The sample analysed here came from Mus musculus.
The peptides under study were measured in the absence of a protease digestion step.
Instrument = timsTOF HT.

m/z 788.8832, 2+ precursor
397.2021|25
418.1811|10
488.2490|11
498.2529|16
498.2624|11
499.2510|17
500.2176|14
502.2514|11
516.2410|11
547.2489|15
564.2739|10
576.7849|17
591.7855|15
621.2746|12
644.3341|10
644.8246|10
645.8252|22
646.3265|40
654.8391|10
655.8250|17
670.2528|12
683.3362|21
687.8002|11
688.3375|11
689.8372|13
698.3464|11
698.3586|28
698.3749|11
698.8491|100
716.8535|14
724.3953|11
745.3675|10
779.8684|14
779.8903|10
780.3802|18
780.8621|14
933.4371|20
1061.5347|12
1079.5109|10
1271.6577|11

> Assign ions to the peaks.
y3 397.2021, y4 498.2529, y6 683.3362, y8 933.4371, y9 1061.5347, y11++ 644.8246, y12++ 688.3375, y13++ 716.8535, y14++ 745.3675, b6 516.2410, b7 644.3341, b11 1079.5109, b13++ 654.8391, b14++ 698.3464, b13-H2O++ 645.8252, b13-NH3++ 646.3265, b14-NH3++ 689.8372, a6 488.2490, precursor-H2O++ 779.8684, precursor-NH3++ 780.3802

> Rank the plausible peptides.
SGGSQVKSYGQTKSY, probability 99%

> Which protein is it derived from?
Svs2 protein (Semg1, Q3B802), residues 207 to 221 (other genes whose proteins hold it: 1).

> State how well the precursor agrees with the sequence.
m/z (calc) = 788.8837; error = -0.7 ppm.

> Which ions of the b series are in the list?
b6, b7, b11, b13 and b14.